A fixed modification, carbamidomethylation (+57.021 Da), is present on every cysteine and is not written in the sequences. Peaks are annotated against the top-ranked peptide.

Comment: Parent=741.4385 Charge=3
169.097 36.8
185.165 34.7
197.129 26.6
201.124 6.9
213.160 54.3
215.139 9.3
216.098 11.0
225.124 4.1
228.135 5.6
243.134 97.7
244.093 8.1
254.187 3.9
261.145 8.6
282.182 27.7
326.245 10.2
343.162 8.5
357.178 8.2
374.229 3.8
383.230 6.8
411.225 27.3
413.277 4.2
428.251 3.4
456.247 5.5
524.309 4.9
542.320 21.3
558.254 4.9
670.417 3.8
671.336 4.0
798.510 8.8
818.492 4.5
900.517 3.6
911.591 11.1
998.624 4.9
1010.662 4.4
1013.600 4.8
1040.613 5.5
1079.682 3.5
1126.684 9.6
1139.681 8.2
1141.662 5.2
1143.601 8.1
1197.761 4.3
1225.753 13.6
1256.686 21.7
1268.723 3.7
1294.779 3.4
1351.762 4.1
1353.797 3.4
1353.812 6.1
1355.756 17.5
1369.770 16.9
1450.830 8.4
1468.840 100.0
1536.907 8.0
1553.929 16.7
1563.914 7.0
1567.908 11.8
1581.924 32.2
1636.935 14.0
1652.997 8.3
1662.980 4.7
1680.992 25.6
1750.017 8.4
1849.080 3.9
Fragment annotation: 261.145 [y2+ +EL]; 374.229 [y3+ +L]; 213.160 [b2+ +VL]; 326.245 [b3+ +L]; 413.277 [b4+ +S]; 542.320 [b5+ +E]; 670.417 [b6+ +K]; 798.510 [b7+ +K]; 911.591 [b8+ +I]; 998.624 [b9+ +S]; 1126.684 [b10+ +Q]; 1225.753 [b11+ +V]; 1353.812 [b12+ +Q]; 1468.840 [b13+ +D]; 1581.924 [b14+ +I]; 1680.992 [b15+ +V]; 1849.080 [b17+ +PA]; 243.134 [y2-H2O+]; 524.309 [b5-H2O+]; 1450.830 [b13-H2O+]; 1563.914 [b14-H2O+]; 1662.980 [b15-H2O+]; 185.165 [a2+]; 1197.761 [a11+]; 1553.929 [a14+]; 1652.997 [a15+]; 169.097 [internal PA]; 197.129 [internal VP]; 201.124 [internal LS]; 216.098 [internal SQ]; 228.135 [internal QV]; 244.093 [internal QD]; 282.182 [internal PAL]; 343.162 [internal VQD]; 357.178 [internal QDI]; 411.225 [internal PALE]; 428.251 [internal ISQV]; 456.247 [internal VQDI]
Proposed sequence: VLLSEKKISQVQDIVPALEL
Match confidence: secure, 99%
Formula: C101H176N24O31; Monoisotopic mass: 2221.2933 Da; Cleavages seen: 16 of 19; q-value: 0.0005; Observed mass: 2221.294 Da; Order taken from the database: V1-L2, P16-A17, E19-L20

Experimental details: Sample: Caenorhabditis elegans. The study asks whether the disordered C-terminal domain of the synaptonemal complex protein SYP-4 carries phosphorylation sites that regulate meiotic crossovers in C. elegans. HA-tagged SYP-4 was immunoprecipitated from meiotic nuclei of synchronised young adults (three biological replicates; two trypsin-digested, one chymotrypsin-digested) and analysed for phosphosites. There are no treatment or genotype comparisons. Recorded for this sample: strain: syp-4::ha(ie29); gfp::cosa-1(meIs8); genotype: HA-tagged SYP-4, GFP-tagged COSA-1; material: meiotic nuclei from germline; time: young adult (48 hours after L1); medium: peptone-enriched nematode growth medium with E. coli OP50; treatment: bait: anti-HA antibody (SYP-4::HA); extract: anti-HA immunoprecipitation, in-gel digestion. Digestion enzyme: chymotrypsin.